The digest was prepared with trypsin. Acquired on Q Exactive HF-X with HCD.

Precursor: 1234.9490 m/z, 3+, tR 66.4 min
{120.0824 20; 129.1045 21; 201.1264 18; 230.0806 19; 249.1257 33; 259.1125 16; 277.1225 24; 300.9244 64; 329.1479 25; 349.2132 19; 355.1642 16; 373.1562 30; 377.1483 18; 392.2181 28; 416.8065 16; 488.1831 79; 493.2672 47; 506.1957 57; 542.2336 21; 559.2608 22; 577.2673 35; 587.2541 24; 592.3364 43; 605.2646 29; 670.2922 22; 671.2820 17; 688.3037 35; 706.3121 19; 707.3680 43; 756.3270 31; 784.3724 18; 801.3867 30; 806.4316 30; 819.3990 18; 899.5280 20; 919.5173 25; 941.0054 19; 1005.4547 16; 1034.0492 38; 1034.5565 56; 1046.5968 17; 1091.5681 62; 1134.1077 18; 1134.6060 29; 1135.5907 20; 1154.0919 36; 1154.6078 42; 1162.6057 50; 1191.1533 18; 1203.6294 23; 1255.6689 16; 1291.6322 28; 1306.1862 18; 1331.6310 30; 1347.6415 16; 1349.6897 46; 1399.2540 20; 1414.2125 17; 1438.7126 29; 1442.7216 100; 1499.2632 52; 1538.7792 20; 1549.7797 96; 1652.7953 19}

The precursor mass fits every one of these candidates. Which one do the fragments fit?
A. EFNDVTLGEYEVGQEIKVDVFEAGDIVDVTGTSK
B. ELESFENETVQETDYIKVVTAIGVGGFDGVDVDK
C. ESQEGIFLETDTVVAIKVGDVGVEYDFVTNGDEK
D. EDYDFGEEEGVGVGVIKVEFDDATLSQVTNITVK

The answer is EFNDVTLGEYEVGQEIKVDVFEAGDIVDVTGTSK, option A.

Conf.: 99%
Peak labels:
- 1442.7216: y27^2+
- 1549.7797: y29^2+
- 488.1831: b4-H2O
- 1091.5681: y11
- 506.1957: b4
- 1034.5565: y10
- 1499.2632: y28^2+
- 1162.6057: y12
- 493.2672: y5
- 1349.6897: y25^2+
- 592.3364: y6
- 707.3680: y7
- 1154.0919: y22^2+
- 688.3037: b6-H2O
- 577.2673: a5
- 249.1257: a2
- 801.3867: b7-H2O
- 373.1562: b3-H2O
- 806.4316: y8
- 1438.7126: y14
- 605.2646: b5
- 1291.6322: y13
- 392.2181: y4
- 329.1479: internal NDV
- 919.5173: y9
- 587.2541: b5-H2O
- 277.1225: b2
- 1203.6294: y23^2+
- 129.1045: y1-H2O
- 120.0824: Imm-F
- 706.3121: b6
- 1652.7953: y16
- 230.0806: internal ND
- 377.1483: internal FND
- 201.1264: internal VT
- 819.3990: b7
- 1414.2125: y26^2+
- 259.1125: b2-H2O
- 1005.4547: b9